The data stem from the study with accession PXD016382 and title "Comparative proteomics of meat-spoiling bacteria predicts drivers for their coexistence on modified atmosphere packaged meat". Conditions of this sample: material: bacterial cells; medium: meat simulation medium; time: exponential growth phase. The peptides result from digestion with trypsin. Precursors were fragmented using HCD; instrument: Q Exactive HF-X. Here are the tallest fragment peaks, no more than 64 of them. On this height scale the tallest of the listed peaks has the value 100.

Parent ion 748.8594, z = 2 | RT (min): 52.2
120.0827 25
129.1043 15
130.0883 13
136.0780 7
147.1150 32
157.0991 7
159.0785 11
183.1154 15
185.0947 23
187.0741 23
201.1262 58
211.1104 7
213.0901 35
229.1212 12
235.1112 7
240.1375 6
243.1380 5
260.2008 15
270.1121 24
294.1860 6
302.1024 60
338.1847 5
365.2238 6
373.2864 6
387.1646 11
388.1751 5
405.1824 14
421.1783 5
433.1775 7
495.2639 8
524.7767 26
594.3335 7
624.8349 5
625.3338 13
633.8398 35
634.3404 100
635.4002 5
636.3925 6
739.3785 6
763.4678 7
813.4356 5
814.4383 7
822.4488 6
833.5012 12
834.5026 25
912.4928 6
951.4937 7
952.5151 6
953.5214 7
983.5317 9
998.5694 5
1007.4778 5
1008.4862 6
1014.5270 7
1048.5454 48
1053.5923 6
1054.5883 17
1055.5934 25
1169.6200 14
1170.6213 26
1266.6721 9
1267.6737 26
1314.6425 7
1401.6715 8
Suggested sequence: DADFPEEVVNAYK 99%
Molecular formula: C67H97N15O24
Monoisotopic mass: 1495.6831 Da
Explained intensity: 29%
Source protein: Peptidyl-prolyl cis-trans isomerase (BTBSAS_220004, A0A1D2LSK3)
Position in protein: 132-144
Species: Brochothrix thermosphacta
Precursor neutral mass: 1495.704 Da
Order not fixed by the main ion series: D1-A2, E7-V8, N10-Y12
Fragment ions: 147.1150 is y1, 495.2639 is y4, 594.3335 is y5, 822.4488 is y7, 951.4937 is y8, 1048.5454 is y9, 524.7767 is y9^2, 187.0741 is b2, 302.1024 is b3, 129.1043 is y1-18, 130.0883 is y1-17, 159.0785 is a2, 120.0827 is F immonium, 136.0780 is Y immonium